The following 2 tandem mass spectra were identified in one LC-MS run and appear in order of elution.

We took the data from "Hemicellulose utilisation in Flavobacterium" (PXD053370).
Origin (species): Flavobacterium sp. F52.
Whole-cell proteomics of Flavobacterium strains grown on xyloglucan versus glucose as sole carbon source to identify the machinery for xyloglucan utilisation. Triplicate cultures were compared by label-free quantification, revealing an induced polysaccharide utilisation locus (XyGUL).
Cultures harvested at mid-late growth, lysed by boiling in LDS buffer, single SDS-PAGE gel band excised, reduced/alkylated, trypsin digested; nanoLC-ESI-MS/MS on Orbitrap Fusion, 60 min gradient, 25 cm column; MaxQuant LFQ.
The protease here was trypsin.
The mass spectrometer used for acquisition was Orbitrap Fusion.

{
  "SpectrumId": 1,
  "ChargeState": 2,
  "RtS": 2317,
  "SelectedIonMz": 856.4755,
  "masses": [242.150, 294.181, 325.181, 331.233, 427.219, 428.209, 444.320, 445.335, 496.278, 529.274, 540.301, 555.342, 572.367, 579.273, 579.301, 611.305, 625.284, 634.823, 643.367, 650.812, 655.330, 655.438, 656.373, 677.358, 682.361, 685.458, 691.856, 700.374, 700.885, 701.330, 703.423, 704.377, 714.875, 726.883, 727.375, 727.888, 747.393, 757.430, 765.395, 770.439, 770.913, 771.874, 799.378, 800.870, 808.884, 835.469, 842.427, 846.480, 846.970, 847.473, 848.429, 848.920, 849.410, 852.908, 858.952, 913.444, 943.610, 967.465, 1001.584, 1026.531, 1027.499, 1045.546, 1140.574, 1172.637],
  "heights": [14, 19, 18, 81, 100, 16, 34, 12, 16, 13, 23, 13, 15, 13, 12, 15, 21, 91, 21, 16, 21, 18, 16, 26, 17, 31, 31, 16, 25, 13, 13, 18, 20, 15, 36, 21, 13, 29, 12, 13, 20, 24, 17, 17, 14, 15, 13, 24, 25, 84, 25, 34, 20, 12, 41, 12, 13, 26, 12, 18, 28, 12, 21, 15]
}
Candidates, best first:
* (+26.02)-ATIDLDDKELQIAIK [0.85]
Modifications: an acetaldehyde adduct on the N-terminus
Calculated monoisotopic mass: 1710.9404 Da
Matched intensity: 46%
Matched peaks:
* 331.23 = y3
* 444.32 = y4
* 572.37 = y5
* 685.46 = y6
* 1172.64 = y10
* 643.37 = y11(2+)
* 700.89 = y12(2+)
* 757.43 = y13(2+)
* 427.22 = b4
* 540.30 = b5
* 655.33 = b6
* 1027.50 = b9
* 1140.57 = b10
* 634.82 = b11(2+)
* 726.88 = b13(2+)
* 555.34 = y5-NH3
* 294.18 = b3-H2O
* 682.36 = b12-H2O(2+)
* 847.47 = parent-H2O(2+)
* 242.15 = int. LQ

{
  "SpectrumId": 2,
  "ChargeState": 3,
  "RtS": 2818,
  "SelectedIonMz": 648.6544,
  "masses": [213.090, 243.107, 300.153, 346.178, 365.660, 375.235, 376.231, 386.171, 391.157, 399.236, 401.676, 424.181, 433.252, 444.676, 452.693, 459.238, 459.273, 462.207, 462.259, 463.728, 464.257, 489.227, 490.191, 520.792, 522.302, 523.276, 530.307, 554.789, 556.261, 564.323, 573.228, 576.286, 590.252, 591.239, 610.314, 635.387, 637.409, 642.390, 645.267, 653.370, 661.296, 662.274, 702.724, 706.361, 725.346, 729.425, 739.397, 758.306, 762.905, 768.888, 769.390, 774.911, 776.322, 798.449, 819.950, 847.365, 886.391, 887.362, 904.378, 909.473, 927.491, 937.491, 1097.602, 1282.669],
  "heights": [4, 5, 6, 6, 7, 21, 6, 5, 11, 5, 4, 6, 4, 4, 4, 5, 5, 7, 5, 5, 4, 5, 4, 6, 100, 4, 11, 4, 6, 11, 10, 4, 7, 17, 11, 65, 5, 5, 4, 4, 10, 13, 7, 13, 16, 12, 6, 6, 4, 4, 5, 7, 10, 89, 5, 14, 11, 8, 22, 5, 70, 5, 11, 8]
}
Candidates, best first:
* N(+0.98)QFAEANAGLEYLFSLR [0.90]
* NQ(+0.98)FAEANAGLEYLFSLR [0.05]
Too few site-determining ions to place the modification firmly.
Modifications: deamidation on N1
Calculated monoisotopic mass: 1942.9425 Da
Matched intensity: 67%
Matched peaks (top candidate):
* 375.24 = y3
* 522.30 = y4
* 635.39 = y5
* 798.45 = y6
* 927.49 = y7
* 464.26 = y7(2+)
* 520.79 = y8(2+)
* 1097.60 = y9
* 1282.67 = y11
* 610.31 = y16(3+)
* 391.16 = b3
* 591.24 = b5
* 662.27 = b6
* 776.32 = b7
* 847.37 = b8
* 904.38 = b9
* 909.47 = y7-H2O
* 768.89 = y14-NH3(2+)
* 573.23 = b5-H2O
* 758.31 = b7-H2O
* 887.36 = b9-NH3
* 243.11 = int. NAG
* 300.15 = int. GLE
* 769.39 = y14-NH3(2+)+i